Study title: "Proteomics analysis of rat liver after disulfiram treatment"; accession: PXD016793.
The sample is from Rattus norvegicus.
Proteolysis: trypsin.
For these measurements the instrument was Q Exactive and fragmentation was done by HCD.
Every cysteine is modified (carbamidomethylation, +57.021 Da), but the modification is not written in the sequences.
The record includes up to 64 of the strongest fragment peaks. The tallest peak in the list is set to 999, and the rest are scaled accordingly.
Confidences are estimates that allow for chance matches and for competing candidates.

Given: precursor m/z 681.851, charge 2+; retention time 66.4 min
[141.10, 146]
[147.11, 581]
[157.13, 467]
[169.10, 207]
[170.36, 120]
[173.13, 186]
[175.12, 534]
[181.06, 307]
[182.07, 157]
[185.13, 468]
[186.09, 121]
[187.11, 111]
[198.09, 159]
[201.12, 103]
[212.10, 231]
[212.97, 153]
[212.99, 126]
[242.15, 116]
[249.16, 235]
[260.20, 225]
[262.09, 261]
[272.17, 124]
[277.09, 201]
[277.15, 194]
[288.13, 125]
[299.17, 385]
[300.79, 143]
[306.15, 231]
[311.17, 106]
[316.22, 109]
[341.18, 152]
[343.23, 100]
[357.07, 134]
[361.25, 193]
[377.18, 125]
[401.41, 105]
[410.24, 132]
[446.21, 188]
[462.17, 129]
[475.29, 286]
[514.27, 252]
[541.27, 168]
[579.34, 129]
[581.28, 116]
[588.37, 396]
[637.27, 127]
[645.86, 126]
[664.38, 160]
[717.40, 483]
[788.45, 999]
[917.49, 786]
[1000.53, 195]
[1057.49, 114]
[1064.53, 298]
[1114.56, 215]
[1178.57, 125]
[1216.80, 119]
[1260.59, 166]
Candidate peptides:
1. LANM(ox)EAEINTLK (99%)
PTMs: oxidation on M4
Elemental formula: C57H99N15O21S
Calculated mass: 1361.6861 Da
Share of listed intensity explained: 52%
Bond coverage: 10 of 11
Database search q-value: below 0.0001
Protein: Mannose-binding protein A (Mbl1, P19999)
Position in protein: 95-106
Protein's organism: Rattus norvegicus
Observed mass: 1361.687 Da
Stretches of unproven order: L1-A2
Interpreted peaks: y1 = 147.11; a2 = 157.13; b2 = 185.13; int. AN = 186.09; y2 = 260.20; int. NM(ox) = 262.09; int. M(ox)E = 277.09; b3 = 299.17; y3-H2O = 343.23; y3 = 361.25; b4 = 446.21; y4 = 475.29; y10-NH3²⁺ = 581.28; y5 = 588.37; y6 = 717.40; y7 = 788.45; y8 = 917.49; y9-CH4SO = 1000.53; y9 = 1064.53; y10 = 1178.57